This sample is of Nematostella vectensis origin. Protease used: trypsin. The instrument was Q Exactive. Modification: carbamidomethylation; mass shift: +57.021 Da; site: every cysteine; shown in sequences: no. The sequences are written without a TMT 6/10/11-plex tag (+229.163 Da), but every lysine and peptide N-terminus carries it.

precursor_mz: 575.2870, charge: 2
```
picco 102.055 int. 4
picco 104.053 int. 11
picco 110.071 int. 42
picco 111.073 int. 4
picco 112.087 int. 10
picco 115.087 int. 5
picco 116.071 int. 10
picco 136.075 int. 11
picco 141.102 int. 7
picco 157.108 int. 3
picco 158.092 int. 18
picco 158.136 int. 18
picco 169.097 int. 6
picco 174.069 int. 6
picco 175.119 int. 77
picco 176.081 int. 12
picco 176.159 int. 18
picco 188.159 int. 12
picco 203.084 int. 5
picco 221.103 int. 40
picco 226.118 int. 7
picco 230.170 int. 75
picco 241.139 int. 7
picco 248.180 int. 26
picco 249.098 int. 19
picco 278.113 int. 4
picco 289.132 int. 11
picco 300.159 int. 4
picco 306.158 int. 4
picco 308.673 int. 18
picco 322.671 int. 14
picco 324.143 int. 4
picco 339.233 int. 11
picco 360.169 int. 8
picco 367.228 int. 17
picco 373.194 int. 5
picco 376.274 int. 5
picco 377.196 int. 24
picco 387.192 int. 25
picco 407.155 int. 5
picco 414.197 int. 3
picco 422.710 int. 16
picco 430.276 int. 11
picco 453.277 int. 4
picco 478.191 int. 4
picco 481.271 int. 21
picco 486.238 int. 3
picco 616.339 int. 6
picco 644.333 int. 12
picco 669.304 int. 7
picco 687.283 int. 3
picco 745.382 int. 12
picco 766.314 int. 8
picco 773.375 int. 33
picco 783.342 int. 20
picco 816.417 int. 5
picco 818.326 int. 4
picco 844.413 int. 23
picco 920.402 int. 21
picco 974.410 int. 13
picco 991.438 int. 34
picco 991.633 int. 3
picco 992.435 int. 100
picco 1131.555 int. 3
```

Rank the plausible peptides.
HNYEAMR
Chance of being right: 0.99
Other possibilities: -

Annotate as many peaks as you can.
* 175.119 = y1
* 230.170 = cleaved tag
* 110.071 = imm H
* 773.375 = b4
* 387.192 = b4 2+
* 377.196 = y3
* 844.413 = b5
* 481.271 = b2
* 783.342 = y6
* 158.092 = y1-NH3
* 367.228 = b1
* 422.710 = b5 2+
* 745.382 = a4
* 644.333 = b3
* 339.233 = a1
* 104.053 = imm M
* 136.075 = imm Y
* 289.132 = y2-NH3
* 112.087 = imm R-NH3
* 766.314 = y6-NH3
* 360.169 = y3-NH3
* 669.304 = y5
* 616.339 = a3
* 816.417 = a5
* 407.155 = int NYE
* 203.084 = int AM
* 278.113 = int NY
* 306.158 = y2
* 102.055 = imm E
* 478.191 = int NYEA
* 453.277 = a2
* 111.073 = imm H isotope
* 414.197 = b5-NH3 2+
* 157.108 = y1-H2O

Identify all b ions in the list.
b1, b2, b3, b4 and b5.

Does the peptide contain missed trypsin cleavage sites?
No missed cleavages.

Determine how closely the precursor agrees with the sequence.
The calculated m/z equals 575.2873; accordingly, the error equals -0.5 ppm.